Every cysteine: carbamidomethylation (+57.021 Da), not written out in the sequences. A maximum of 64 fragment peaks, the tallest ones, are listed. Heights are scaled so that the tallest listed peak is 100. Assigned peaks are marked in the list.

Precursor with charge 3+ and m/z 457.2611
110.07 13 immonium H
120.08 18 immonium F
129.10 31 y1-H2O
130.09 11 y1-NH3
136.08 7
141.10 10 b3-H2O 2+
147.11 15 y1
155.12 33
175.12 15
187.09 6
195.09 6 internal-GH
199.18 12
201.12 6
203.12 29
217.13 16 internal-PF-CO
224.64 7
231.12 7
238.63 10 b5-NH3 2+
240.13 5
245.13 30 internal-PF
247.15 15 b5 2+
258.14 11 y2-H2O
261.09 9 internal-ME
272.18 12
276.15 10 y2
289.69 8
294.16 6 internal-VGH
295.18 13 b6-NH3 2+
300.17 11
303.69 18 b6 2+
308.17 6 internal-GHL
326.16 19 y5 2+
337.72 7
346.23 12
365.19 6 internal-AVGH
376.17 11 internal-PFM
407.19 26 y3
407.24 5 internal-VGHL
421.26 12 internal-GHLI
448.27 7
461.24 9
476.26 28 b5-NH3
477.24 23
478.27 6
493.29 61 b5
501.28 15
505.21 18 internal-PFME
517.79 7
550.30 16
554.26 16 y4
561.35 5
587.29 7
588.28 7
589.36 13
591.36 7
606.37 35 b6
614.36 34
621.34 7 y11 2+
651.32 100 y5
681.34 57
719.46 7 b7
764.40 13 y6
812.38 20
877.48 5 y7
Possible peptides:
* KAVGHLIPFMEK, probability 0.99
PTMs: none; Formula: C64H104N16O15S; Monoisotopic mass: 1368.7588 Da; Mass error: +2.0 ppm; Explained intensity: 60%; From protein: Methionine synthase (MTR, Q99707); Location: 742-753; Protein's organism: Homo sapiens

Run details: The sample was taken from Homo sapiens. Enzymatic digestion was performed using trypsin. Spectra were acquired by HCD fragmentation.